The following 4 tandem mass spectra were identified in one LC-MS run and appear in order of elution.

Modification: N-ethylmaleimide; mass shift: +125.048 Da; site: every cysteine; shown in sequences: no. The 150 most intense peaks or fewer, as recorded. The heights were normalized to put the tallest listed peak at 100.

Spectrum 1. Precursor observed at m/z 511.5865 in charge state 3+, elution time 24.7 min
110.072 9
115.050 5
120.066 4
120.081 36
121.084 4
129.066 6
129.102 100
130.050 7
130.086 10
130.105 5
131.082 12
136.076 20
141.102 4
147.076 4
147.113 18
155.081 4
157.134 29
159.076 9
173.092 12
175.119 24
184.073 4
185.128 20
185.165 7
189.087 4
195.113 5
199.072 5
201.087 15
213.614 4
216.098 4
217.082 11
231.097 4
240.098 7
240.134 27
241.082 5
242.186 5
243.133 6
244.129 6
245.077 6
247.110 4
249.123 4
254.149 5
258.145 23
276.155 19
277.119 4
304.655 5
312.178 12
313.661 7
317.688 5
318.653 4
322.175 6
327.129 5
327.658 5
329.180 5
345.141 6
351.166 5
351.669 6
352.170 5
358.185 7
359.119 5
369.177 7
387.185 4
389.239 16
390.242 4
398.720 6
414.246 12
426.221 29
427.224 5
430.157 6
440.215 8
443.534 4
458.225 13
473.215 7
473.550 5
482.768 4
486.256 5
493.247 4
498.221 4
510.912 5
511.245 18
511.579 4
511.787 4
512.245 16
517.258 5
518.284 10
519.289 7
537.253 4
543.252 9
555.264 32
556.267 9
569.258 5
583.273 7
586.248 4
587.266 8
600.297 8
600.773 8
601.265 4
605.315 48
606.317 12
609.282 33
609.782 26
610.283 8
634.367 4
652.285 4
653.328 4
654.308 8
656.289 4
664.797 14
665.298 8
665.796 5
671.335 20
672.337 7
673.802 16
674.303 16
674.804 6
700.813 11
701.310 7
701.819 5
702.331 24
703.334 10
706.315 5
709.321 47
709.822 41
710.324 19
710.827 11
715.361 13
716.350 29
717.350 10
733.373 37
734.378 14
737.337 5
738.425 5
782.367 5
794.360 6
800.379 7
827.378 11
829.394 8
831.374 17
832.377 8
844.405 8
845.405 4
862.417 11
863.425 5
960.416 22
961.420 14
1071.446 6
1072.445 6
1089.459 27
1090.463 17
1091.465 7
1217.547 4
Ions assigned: 709.321 -> y11^2; 709.822 -> y11^2 iso1; 120.081 -> Imm-F; 609.282 -> y9^2; 555.264 -> y4; 157.134 -> a2; 426.221 -> y3; 1089.459 -> y8; 609.782 -> y9^2 iso1; 702.331 -> y5; 175.119 -> y1; 960.416 -> y7; 185.128 -> b2; 710.324 -> y11^2 iso2; 511.245 -> parent^3 iso1; 831.374 -> y6; 1090.463 -> y8 iso1; 673.802 -> y10^2; 674.303 -> y10^2 iso1; 664.797 -> y10-H2O^2; 961.420 -> y7 iso1; 458.225 -> AEKE internal; 312.178 -> y2; 700.813 -> y11-NH3^2; 710.827 -> y11^2 iso3; 703.334 -> y5 iso1; 556.267 -> y4 iso1; 110.072 -> Imm-H; 600.773 -> y9-NH3^2; 610.283 -> y9^2 iso2; 665.298 -> y10-H2O^2 iso1; 829.394 -> b7; 832.377 -> y6 iso1; 473.215 -> y11^3; 369.177 -> EKE-H2O internal; 701.310 -> y11-NH3^2 iso1; 1091.465 -> y8 iso2; 1071.446 -> y8-H2O; 351.669 -> y5^2; 674.804 -> y10^2 iso2; 1072.445 -> y8-H2O iso1; 473.550 -> y11^3 iso1; 665.796 -> y10-H2O^2 iso2; 510.912 -> parent^3; 329.180 -> AEK internal; 352.170 -> y5^2 iso1; 427.224 -> y3 iso1; 387.185 -> EKE internal; 213.614 -> y3^2; 511.579 -> parent^3 iso2; 121.084 -> Imm-F iso1; 1217.547 -> y9; 537.253 -> y4-H2O
Peptide candidates:
1. IAEKEEEFENHR with an M+2 precursor	90%
Mods: none; Share of listed intensity explained: 45%; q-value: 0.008; Protein match: Myosin-2 (myo-2, P12845); Position in protein: 1592-1603
Likely interfering peptide: LKDENAEQSEIEK [z=3] - 147.113 -> y1; 242.186 -> b2; 276.155 -> y2; 389.239 -> y3; 486.256 -> b4; 518.284 -> y4; 600.297 -> b5; 605.315 -> y5; 671.335 -> b6; 733.373 -> y6; 800.379 -> b7; 862.417 -> y7

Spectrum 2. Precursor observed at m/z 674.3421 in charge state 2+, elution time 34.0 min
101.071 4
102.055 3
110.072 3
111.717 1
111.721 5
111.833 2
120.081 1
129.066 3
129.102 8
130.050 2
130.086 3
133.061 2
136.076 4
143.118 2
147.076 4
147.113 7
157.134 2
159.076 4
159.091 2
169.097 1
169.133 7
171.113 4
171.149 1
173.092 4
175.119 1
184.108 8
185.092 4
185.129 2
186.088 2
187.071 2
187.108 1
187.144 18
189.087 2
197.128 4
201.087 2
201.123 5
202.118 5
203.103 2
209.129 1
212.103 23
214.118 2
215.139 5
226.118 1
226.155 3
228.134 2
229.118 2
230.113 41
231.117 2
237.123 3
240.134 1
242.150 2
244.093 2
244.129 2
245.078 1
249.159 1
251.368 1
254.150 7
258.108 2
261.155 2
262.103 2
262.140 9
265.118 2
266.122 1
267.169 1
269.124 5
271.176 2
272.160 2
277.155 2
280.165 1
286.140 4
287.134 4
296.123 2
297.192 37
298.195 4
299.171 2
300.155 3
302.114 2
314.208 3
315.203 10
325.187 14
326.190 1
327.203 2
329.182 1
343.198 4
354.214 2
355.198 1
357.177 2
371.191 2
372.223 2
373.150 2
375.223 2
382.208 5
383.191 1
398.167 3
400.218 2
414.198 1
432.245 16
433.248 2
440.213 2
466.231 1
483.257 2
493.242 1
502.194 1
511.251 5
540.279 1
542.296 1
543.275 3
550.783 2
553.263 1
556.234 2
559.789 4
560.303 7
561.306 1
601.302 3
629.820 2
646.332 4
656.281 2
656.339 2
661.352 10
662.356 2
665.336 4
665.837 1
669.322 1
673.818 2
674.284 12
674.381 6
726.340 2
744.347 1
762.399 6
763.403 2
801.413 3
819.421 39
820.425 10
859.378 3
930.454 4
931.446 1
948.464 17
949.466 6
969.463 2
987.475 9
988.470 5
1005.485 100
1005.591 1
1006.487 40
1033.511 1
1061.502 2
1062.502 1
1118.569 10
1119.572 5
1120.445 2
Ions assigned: 1005.485 -> y10; 230.113 -> b3; 1006.487 -> y10 iso1; 819.421 -> y8; 212.103 -> b3-H2O; 187.144 -> TI-CO internal; 948.464 -> y9; 432.245 -> y4; 325.187 -> b4-H2O; 661.352 -> y6; 820.425 -> y8 iso1; 1118.569 -> y11; 315.203 -> a4; 262.140 -> y2; 987.475 -> y10-H2O; 129.102 -> y1-H2O; 254.150 -> GTI-H2O internal; 147.113 -> y1; 560.303 -> y5; 949.466 -> y9 iso1; 762.399 -> y7; 511.251 -> b6-H2O; 215.139 -> TI internal; 201.123 -> LD-CO internal; 382.208 -> b5-H2O; 269.124 -> TQG-H2O internal; 988.470 -> y10-H2O iso1; 202.118 -> a3; 1119.572 -> y11 iso1; 159.076 -> GT internal; 171.113 -> IG internal; 343.198 -> b4; 101.071 -> a2; 197.128 -> TI-H2O internal; 930.454 -> y9-H2O; 559.789 -> y11^2; 286.140 -> GLD internal; 665.336 -> parent-H2O^2; 185.092 -> TT-H2O internal; 287.134 -> TQG internal; 300.155 -> IGE internal; 543.275 -> y5-NH3; 129.066 -> b2; 102.055 -> Imm-E; 801.413 -> y8-H2O; 130.086 -> y1-NH3; 601.302 -> y12-H2O^2; 550.783 -> y11-H2O^2; 143.118 -> IG-CO internal; 187.071 -> GE internal; 272.160 -> GTI internal; 433.248 -> y4 iso1; 203.103 -> TT internal; 375.223 -> y3; 400.218 -> b5; 229.118 -> LD internal; 244.093 -> GEG internal; 357.177 -> IGEG internal; 231.117 -> b3 iso1; 662.356 -> y6 iso1; 763.403 -> y7 iso1; 629.820 -> y13-H2O^2; 244.129 -> y2-H2O; 186.088 -> QG internal; 372.223 -> a5; 299.171 -> QGL internal; 542.296 -> y5-H2O; 414.198 -> QGLD internal; 665.837 -> parent-H2O^2 iso1; 326.190 -> b4-H2O iso1; 561.306 -> y5 iso1; 669.322 -> b8-H2O; 329.182 -> GTIG internal
Peptide candidates:
1. AGTIGEGTTQGLDK	99%
Mods: none; Share of listed intensity explained: 73%; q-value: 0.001; Protein match: Fructose-bisphosphate aldolase 2 (aldo-2, P46563); Position in protein: 120-133

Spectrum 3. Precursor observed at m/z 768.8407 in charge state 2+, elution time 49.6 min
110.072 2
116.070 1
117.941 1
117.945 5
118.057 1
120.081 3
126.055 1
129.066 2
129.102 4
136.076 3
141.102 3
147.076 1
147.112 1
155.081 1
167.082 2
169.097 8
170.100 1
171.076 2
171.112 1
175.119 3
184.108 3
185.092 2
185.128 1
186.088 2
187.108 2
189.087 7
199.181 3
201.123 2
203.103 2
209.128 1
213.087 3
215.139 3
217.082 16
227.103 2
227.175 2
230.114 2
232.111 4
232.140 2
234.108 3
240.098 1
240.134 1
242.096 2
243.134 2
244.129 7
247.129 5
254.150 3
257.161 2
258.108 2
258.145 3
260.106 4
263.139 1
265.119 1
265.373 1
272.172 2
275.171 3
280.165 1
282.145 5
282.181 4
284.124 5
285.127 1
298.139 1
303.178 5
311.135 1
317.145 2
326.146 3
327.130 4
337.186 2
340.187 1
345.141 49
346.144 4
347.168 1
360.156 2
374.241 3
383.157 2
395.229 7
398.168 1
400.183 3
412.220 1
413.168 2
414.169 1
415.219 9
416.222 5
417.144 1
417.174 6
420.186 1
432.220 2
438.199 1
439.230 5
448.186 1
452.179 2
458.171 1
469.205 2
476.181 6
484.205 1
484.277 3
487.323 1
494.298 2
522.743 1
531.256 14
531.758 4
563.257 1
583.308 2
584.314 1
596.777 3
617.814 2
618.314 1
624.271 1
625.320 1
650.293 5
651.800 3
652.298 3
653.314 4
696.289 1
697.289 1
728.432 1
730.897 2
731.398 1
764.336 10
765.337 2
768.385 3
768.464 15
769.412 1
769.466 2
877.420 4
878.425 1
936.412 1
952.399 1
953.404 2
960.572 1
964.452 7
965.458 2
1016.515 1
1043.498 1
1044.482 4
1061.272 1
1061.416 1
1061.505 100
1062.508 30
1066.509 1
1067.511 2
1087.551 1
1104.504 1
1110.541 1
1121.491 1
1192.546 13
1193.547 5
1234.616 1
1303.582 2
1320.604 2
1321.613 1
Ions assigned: 1061.505 -> y9; 345.141 -> b3; 1062.508 -> y9 iso1; 217.082 -> b2; 531.256 -> y9^2; 1192.546 -> y10; 764.336 -> y6; 964.452 -> y8; 189.087 -> a2; 476.181 -> b4; 303.178 -> y2; 1193.547 -> y10 iso1; 650.293 -> y5; 531.758 -> y9^2 iso1; 877.420 -> y7; 260.106 -> QM internal; 232.111 -> QM-CO internal; 346.144 -> b3 iso1; 1044.482 -> y9-NH3; 327.130 -> b3-H2O; 652.298 -> y11-NH3^2; 651.800 -> y11-H2O^2; 596.777 -> y10^2; 175.119 -> y1; 1320.604 -> y11; 432.220 -> y3; 258.108 -> EQ internal; 167.082 -> PS-H2O internal; 1303.582 -> y11-NH3; 185.092 -> PS internal; 230.114 -> EQ-CO internal; 965.458 -> y8 iso1; 201.123 -> SL internal; 765.337 -> y6 iso1; 317.145 -> a3; 1043.498 -> y9-H2O; 563.257 -> y4; 412.220 -> PSLN internal; 240.098 -> EQ-H2O internal; 522.743 -> y9-NH3^2; 448.186 -> a4; 458.171 -> b4-H2O; 878.425 -> y7 iso1; 1321.613 -> y11 iso1
Peptide candidates:
1. SEQMPSLNSMEQR	99%
Mods: none; Share of listed intensity explained: 58%; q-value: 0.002; Protein match: Vitellogenin-2 (vit-2, P05690); Position in protein: 85-97

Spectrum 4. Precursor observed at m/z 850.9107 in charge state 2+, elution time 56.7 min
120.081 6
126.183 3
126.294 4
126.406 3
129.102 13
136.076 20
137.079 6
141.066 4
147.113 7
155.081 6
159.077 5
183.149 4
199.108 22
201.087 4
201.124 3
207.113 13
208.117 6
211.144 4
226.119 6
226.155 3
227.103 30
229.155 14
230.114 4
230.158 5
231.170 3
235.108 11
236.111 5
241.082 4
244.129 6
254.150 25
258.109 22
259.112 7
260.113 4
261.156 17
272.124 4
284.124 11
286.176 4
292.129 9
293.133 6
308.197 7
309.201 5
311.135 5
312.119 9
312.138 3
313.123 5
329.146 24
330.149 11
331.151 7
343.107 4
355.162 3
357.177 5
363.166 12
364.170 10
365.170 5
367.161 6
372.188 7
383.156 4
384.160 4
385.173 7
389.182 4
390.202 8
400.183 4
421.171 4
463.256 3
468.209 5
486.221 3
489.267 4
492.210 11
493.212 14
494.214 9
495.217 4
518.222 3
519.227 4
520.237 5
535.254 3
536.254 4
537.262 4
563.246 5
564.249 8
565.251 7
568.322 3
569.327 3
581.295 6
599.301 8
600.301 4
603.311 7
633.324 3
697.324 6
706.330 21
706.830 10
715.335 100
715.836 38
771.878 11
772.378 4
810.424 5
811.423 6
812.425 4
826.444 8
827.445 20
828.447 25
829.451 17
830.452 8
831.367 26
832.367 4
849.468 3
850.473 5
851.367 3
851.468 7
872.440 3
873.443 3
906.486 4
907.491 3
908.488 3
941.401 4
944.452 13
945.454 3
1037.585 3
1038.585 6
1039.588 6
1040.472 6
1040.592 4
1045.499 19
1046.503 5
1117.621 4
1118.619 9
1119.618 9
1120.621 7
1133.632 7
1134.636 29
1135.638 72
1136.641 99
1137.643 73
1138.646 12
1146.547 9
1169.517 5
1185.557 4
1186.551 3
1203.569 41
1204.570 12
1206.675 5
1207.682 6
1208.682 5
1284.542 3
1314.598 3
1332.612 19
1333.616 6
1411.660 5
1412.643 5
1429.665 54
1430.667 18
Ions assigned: 715.335 -> y12^2; 1429.665 -> y12; 1203.569 -> y10; 715.836 -> y12^2 iso1; 831.367 -> y6; 254.150 -> b3-H2O; 706.330 -> y12-H2O^2; 1332.612 -> y11; 1045.499 -> y8; 1430.667 -> y12 iso1; 261.156 -> y2; 944.452 -> y7; 129.102 -> y1-H2O; 1204.570 -> y10 iso1; 284.124 -> PEG internal; 771.878 -> y13^2; 706.830 -> y12-H2O^2 iso1; 1146.547 -> y9; 390.202 -> y3; 599.301 -> PEGTTI internal; 603.311 -> y5; 385.173 -> PEGT internal; 147.113 -> y1; 372.188 -> y3-H2O; 244.129 -> y2-NH3; 1333.616 -> y11 iso1; 1412.643 -> y12-NH3; 1046.503 -> y8 iso1; 159.077 -> b2; 1411.660 -> y12-H2O; 141.066 -> b2-H2O; 772.378 -> y13^2 iso1; 832.367 -> y6 iso1; 489.267 -> y4; 600.301 -> PEGTTI internal iso1; 1185.557 -> y10-H2O; 486.221 -> PEGTT internal; 1314.598 -> y11-H2O; 1186.551 -> y10-H2O iso1; 945.454 -> y7 iso1
Peptide candidates:
1. GTLPEGTTICNVENK	99%
Mods: only the fixed ones; Share of listed intensity explained: 36%; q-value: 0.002; Protein match: Large ribosomal subunit protein uL2 (rpl-8, Q9XVF7); Position in protein: 105-119

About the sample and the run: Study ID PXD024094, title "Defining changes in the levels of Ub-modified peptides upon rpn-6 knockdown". Source species: Caenorhabditis elegans. Recorded for this sample: material: whole worms; genotype: wild type; time: day 5 of adulthood; extract: diGly (K-ε-GG) peptide enrichment; treatment: vector RNAi (control). The sample was digested using trypsin. The measurements used Q Exactive HF as the mass spectrometer and HCD for fragmentation.